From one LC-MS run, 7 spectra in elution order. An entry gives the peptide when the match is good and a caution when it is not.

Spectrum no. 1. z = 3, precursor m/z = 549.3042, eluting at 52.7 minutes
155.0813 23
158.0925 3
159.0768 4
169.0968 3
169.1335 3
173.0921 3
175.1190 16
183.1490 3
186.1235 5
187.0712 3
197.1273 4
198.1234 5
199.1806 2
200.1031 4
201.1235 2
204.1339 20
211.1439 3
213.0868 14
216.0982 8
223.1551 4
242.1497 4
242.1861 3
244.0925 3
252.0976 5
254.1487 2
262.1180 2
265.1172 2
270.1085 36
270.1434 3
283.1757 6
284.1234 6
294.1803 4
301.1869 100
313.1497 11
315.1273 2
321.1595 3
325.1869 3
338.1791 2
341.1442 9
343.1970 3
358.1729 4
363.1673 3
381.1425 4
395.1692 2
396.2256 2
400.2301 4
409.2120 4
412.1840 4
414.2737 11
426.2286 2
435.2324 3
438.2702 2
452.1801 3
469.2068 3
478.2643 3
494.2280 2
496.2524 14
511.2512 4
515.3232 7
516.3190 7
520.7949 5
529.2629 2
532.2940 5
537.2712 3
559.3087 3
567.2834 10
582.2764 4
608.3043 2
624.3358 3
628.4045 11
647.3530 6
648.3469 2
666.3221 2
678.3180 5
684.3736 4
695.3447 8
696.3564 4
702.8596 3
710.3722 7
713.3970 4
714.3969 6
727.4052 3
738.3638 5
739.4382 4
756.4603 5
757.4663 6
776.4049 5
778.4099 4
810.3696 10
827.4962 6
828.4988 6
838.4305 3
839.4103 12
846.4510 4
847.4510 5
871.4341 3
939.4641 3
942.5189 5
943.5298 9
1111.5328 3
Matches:
1. LKPPVTTVDQASAYR, probable
Modifications: none; Protein's organism: Cupriavidus metallidurans
Marked peaks:
- y1-NH3, 158.0925
- y1, 175.1190
- b2, 242.1861
- y2-NH3, 321.1595
- y2, 338.1791
- y3, 409.2120
- y4, 496.2524
- y5, 567.2834
- y6-NH3, 678.3180
- y6, 695.3447
- y13++, 702.8596
- y7, 810.3696
- y10, 1111.5328

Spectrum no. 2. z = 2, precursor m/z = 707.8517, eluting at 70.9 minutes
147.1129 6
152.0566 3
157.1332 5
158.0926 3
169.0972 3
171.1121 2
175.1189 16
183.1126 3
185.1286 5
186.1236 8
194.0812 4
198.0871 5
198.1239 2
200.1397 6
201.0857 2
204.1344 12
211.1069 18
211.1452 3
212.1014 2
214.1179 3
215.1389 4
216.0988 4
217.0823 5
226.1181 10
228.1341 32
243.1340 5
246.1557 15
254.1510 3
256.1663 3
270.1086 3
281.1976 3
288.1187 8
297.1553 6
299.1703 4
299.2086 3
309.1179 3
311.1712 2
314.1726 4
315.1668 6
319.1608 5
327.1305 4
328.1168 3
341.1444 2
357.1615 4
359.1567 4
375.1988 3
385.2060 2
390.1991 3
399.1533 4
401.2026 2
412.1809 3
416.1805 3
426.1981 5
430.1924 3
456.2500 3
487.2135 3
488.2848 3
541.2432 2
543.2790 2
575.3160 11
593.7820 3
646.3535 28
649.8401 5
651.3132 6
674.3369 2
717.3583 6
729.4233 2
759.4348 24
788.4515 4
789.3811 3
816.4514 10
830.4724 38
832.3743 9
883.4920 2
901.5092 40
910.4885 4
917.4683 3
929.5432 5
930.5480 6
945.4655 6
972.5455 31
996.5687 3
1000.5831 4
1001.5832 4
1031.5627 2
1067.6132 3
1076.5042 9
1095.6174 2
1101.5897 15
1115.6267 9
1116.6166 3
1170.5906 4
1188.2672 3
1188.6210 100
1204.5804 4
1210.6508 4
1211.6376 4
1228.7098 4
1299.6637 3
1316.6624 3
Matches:
1. IPQMLN(+0.98)EQGLDR, likely
Marked peaks:
- y1-NH3, 158.0926
- y1, 175.1189
- b2, 211.1452
- y10-H2O++, 593.7820
- y11++, 651.3132
- y6, 717.3583
- y7, 832.3743
- y8, 945.4655
- y9, 1076.5042
- y10, 1204.5804

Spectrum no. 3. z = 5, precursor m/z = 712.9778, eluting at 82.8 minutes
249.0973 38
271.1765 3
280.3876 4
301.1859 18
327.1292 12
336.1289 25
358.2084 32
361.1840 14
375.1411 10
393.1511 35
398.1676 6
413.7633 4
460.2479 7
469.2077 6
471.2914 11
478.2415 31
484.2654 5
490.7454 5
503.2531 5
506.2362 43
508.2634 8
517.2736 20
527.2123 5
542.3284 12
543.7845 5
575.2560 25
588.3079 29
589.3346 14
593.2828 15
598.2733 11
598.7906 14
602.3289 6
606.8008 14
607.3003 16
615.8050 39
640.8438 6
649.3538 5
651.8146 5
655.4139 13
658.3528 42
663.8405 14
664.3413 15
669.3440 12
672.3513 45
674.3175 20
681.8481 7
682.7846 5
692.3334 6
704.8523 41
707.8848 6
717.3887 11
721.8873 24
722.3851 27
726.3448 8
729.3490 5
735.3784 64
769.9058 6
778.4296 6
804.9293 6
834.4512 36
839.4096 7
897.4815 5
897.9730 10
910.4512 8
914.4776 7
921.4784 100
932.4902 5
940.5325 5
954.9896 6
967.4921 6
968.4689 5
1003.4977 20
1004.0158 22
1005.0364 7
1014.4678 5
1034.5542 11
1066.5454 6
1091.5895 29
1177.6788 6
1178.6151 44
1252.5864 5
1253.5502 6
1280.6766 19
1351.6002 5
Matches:
1. RLDNETK(+57.02)TASGIVIPDNAAEKPDQGEVLAIGPGK, likely
Marked peaks:
- y3, 301.1859
- internal PDN, 327.1292
- y4, 358.2084
- internal PDNA, 398.1676
- y5, 471.2914
- b8++, 508.2634
- internal PDQGE, 527.2123
- y6, 542.3284
- b9++, 543.7845
- b11-H2O++, 606.8008
- b11-NH3++, 607.3003
- b11++, 615.8050
- y13++, 640.8438
- y7, 655.4139
- b12-NH3++, 663.8405
- b12-NH3++ 13C, 664.3413
- y20+++, 669.3440
- b12++, 672.3513
- b13++, 721.8873
- b13++ 13C, 722.3851
- b6, 729.3490
- b14-NH3++, 769.9058
- b14++, 778.4296
- y16++, 804.9293
- y18++, 897.4815
- b7, 914.4776
- b17-H2O++, 932.4902
- y10, 940.5325
- y19++, 954.9896
- y20++, 1003.4977
- b19-NH3++, 1004.0158
- y13, 1280.6766

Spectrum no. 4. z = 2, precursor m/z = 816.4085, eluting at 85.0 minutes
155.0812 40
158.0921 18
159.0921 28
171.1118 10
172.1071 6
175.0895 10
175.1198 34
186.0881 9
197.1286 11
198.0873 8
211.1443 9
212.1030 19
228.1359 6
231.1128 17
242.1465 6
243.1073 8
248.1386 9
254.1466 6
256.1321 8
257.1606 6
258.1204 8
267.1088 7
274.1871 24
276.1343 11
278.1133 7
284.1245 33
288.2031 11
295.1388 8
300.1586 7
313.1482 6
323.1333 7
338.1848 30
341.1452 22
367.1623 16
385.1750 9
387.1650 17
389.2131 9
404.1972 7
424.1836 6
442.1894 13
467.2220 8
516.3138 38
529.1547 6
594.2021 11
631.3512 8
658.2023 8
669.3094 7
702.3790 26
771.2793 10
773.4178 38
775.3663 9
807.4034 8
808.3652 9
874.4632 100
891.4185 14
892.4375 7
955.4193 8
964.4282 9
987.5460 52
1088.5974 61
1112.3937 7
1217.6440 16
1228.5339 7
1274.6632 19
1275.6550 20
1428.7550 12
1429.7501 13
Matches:
1. AMGPGETITAADLEVR picked at isotope +1, confident
Modifications: none; Protein's organism: Cupriavidus metallidurans
Marked peaks:
- internal GP, 155.0812
- y1-NH3, 158.0921
- a2, 175.0895
- y1, 175.1198
- internal GPG, 212.1030
- y2-NH3, 257.1606
- y2, 274.1871
- internal PGE, 284.1245
- internal ADL, 300.1586
- internal GPGE, 341.1452
- internal PGET, 385.1750
- y4, 516.3138
- y5, 631.3512
- y6, 702.3790
- y7, 773.4178
- parent-NH3++, 807.4034
- y8, 874.4632
- y9, 987.5460
- y10, 1088.5974
- y11, 1217.6440
- y12, 1274.6632
- y14, 1428.7550
- y14 13C, 1429.7501

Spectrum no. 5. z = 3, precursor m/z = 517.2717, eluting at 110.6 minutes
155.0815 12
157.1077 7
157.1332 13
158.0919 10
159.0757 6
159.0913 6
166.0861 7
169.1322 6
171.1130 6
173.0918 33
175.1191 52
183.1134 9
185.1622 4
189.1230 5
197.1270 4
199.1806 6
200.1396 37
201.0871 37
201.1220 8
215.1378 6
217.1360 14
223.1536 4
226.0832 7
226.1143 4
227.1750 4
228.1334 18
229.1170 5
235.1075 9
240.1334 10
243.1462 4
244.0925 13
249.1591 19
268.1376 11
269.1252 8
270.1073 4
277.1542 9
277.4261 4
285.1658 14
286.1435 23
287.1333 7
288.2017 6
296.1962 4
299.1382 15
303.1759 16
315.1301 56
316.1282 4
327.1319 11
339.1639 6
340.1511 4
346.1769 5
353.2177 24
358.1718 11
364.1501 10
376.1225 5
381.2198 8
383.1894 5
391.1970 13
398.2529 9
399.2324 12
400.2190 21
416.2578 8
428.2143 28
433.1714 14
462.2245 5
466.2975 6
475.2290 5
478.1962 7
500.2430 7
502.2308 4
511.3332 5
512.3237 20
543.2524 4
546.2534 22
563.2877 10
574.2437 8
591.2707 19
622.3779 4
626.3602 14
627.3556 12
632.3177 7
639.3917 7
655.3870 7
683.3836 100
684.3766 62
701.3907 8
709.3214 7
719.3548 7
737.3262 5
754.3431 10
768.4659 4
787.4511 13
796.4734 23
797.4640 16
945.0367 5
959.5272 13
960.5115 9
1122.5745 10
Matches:
1. AENIYYIGD(-18.01)LIQR, likely
Marked peaks:
- y1-H2O, 157.1077
- y1-NH3, 158.0919
- a2, 173.0918
- y1, 175.1191
- b2, 201.0871
- y2-H2O, 285.1658
- a3, 287.1333
- y2, 303.1759
- b3, 315.1301
- internal NIY, 391.1970
- y3-H2O, 398.2529
- y3-NH3, 399.2324
- a4, 400.2190
- y3, 416.2578
- b4, 428.2143
- y4-H2O, 511.3332
- y4-NH3, 512.3237
- b5-NH3, 574.2437
- b5, 591.2707
- y5, 626.3602
- y6, 683.3836
- b6-NH3, 737.3262
- b6, 754.3431
- y7, 796.4734
- y8, 959.5272
- y9, 1122.5745

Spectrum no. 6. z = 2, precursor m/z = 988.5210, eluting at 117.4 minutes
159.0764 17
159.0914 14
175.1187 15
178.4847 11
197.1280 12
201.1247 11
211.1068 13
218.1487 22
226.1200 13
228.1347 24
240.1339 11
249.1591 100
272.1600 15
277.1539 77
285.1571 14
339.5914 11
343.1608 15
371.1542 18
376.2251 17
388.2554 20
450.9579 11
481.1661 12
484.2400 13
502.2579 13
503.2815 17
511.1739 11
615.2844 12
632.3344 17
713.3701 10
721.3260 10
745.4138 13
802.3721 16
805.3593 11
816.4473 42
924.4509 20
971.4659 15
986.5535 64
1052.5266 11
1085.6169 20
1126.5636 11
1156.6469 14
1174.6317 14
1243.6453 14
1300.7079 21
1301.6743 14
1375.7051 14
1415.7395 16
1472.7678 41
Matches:
1. YIVQGN(+0.98)GSAVGLALEDAVAK, probable
Modifications: deamidation on N6; Protein's organism: Cupriavidus metallidurans
Marked peaks:
- internal SA, 159.0764
- y2-NH3, 201.1247
- y2, 218.1487
- internal VQ, 228.1347
- a2, 249.1591
- b2, 277.1539
- internal VQG, 285.1571
- b3, 376.2251
- y4, 388.2554
- y5, 503.2815
- y6, 632.3344
- y7, 745.4138
- b8-H2O, 802.3721
- y8, 816.4473
- y10, 986.5535
- y11, 1085.6169
- y12, 1156.6469
- y14, 1300.7079
- y15, 1415.7395
- y16, 1472.7678

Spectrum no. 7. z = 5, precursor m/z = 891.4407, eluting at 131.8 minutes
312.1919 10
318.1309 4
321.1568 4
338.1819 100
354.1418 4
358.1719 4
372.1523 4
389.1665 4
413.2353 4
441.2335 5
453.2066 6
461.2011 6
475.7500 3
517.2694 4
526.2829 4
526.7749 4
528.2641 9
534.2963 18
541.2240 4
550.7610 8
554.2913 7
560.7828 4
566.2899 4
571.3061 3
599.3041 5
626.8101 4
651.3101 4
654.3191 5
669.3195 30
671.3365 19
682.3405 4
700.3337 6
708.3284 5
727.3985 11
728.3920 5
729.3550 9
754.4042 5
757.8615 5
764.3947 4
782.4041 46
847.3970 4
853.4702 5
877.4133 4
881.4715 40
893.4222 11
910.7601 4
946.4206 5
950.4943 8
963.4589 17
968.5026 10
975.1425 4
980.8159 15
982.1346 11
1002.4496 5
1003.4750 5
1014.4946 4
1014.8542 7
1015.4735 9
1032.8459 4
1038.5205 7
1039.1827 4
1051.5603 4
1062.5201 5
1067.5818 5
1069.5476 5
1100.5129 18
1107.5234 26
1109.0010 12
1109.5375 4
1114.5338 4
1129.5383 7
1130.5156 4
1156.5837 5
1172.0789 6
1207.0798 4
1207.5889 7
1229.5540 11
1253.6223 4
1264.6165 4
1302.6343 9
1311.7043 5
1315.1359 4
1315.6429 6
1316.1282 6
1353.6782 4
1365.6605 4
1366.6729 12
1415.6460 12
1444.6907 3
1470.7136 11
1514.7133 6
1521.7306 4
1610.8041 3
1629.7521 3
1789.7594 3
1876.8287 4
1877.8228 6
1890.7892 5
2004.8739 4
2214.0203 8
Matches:
1. KAD(-18.01)GSLDLVSTSNAATPLTTDAKPLLTC(+57.02)DVWEHAYYIDYR, unlikely
2. KADGS(-18.01)LDLVSTSNAATPLTTDAKPLLTC(+57.02)DVWEHAYYIDYR, unlikely
3. KADGSLD(-18.01)LVSTSNAATPLTTDAKPLLTC(+57.02)DVWEHAYYIDYR, unlikely
Too few site-determining ions to place the modification firmly.
Protein's organism: Cupriavidus metallidurans
Marked peaks (top candidate):
- internal TPL, 312.1919
- internal TTD, 318.1309
- y2-NH3, 321.1568
- y2, 338.1819
- internal NAAT, 358.1719
- internal TTDA, 389.1665
- b9++, 441.2335
- y3, 453.2066
- b10-H2O++, 475.7500
- b11-H2O++, 526.2829
- b11-NH3++, 526.7749
- internal PLTTD, 528.2641
- y8++, 550.7610
- b6, 554.2913
- y4, 566.2899
- internal PLTTDA, 599.3041
- b13-H2O++, 626.8101
- b7-H2O, 651.3101
- b7, 669.3195
- b14++, 671.3365
- internal PLLTC(+57.02)D, 700.3337
- y10++, 708.3284
- y5, 729.3550
- a8, 754.4042
- y11++, 757.8615
- b8-H2O, 764.3947
- b8, 782.4041
- b9, 881.4715
- y22+++, 910.7601
- y7-NH3, 946.4206
- b10-H2O, 950.4943
- y7, 963.4589
- b10, 968.5026
- y24+++, 980.8159
- y15++, 1002.4496
- y25+++, 1014.4946
- b11-H2O, 1051.5603
- b11, 1069.5476
- y8, 1100.5129
- y17++, 1107.5234
- b12, 1156.5837
- y19++, 1207.0798
- y19++ 13C, 1207.5889
- y9, 1229.5540
- b13-NH3, 1253.6223
- y20++, 1264.6165
- y21++, 1315.1359
- y21++ 13C, 1315.6429
- y22++, 1365.6605
- y10, 1415.6460
- y24++, 1470.7136
- y11, 1514.7133
- b17, 1610.8041
- y12, 1629.7521
- y13, 1789.7594
- y14, 1890.7892
- y17, 2214.0203

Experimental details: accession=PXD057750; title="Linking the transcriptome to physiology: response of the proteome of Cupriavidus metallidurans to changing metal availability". This one is from Cupriavidus metallidurans CH34. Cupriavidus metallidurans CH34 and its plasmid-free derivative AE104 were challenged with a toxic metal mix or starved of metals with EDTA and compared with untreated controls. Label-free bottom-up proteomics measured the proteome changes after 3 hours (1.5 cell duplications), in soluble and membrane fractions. Recorded for this sample: medium: Tris-buffered mineral salt medium with sodium gluconate. Proteins were digested with trypsin. The instrument was Orbitrap Exploris 480, and the fragmentation method was HCD.